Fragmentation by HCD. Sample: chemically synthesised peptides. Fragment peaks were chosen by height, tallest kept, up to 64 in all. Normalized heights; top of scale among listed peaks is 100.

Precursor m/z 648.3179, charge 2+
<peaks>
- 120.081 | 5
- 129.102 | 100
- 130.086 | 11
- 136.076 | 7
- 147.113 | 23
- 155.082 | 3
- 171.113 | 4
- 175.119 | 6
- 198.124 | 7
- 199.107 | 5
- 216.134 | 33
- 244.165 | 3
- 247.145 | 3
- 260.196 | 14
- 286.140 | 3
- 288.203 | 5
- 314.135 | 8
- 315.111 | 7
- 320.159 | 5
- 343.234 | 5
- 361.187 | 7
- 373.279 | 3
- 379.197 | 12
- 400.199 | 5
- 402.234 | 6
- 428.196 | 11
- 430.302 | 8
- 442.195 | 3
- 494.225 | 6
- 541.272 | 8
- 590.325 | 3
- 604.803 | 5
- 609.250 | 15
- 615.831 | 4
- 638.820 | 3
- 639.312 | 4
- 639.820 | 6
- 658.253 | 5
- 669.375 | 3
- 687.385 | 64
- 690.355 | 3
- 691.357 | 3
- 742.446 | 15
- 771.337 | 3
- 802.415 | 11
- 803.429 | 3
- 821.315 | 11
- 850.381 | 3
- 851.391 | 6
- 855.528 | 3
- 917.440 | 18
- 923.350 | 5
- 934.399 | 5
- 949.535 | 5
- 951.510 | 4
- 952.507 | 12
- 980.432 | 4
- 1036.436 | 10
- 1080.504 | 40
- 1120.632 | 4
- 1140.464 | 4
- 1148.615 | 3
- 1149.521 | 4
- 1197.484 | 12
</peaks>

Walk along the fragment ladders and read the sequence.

Since the precursor at m/z 648.3179 has charge 2+, its neutral mass is 1294.621 Da.

Starting from water plus a proton (19.018), the y series reads from the C-terminus:
y1 147.113: +128.095 = K
y2 260.196: +113.083 = L/I
y3 373.279: +113.083 = L/I
y4 430.302: +57.023 = G
y5 590.325: +160.023 = C(+57.02)
y6 687.385: +97.060 = P
y7 802.415: +115.030 = D
y8 917.440: +115.025 = D
y9 1080.504: +163.064 = Y
From the last y ion to the whole peptide (MH+): 215.12 = possibly K + S (order not shown)

b series | from N-terminus | start H+ (1.007):
b2 216.134: +215.127 = possibly K + S (order not shown)
b3 379.197: +163.063 = Y
b4 494.225: +115.028 = D
b5 609.250: +115.025 = D
b ion 923.350: +314.100 = an open gap
b ion 1036.436: +113.086 = L/I
b ion 1149.521: +113.085 = L/I
From the last b ion to the whole peptide (MH+, less water): 128.10 = K

Combined: <gap 215.127>YDDPC(cam)GLLK. These steps give only the mass of each gap. Any L could be I.

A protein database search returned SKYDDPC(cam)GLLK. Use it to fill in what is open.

SK weighs 215.127, for the gap of 215.127.
Peptide mass: 1294.623 Da (calculated).

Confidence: 99%
What each peak is:
y1-H2O 129.102
y1-NH3 130.086
immonium Y 136.076
y1 147.113
internal GL 171.113
b2-H2O 198.124
b2-NH3 199.107
b2 216.134
y2 260.196
internal PC(cam)G 315.111
b3-H2O 361.187
y3 373.279
b3 379.197
internal PC(cam)GL 428.196
y4 430.302
b4 494.225
y5 590.325
y10++ 604.803
b5 609.250
prec-H2O++ 639.312
y6 687.385
y7 802.415
y8 917.440
b8 923.350
b9 1036.436
y9 1080.504
b10 1149.521